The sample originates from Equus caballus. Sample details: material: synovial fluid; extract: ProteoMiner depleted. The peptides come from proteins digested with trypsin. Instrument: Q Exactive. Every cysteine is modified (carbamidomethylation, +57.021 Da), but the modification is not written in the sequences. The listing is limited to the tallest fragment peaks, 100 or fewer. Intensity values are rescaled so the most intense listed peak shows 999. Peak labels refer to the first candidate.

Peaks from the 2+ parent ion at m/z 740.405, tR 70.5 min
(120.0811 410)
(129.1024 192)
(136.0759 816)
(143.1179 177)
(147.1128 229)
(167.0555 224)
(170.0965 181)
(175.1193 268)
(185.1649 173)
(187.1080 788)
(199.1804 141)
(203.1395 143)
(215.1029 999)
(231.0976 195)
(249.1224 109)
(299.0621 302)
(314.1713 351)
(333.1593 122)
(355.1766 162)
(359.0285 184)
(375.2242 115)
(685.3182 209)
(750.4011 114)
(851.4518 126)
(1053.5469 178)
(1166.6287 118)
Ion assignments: F immonium = 120.08 | y1-H2O = 129.10 | y1 = 147.11 | a2 = 187.11 | b2 = 215.10 | internal TF = 249.12 | b3 = 314.17 | y3 = 375.22 | y6 = 750.40 | y7 = 851.45 | y9 = 1053.55 | y10 = 1166.63
Candidates:
1) DVVLTTTFLDDIK, 99%
Calculated monoisotopic mass: 1478.7868 Da
Explained intensity: 53%
Bonds covered: 7 of 12
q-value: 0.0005
Order not fixed by the main ion series: D1-V2, F8-D10, D11-I12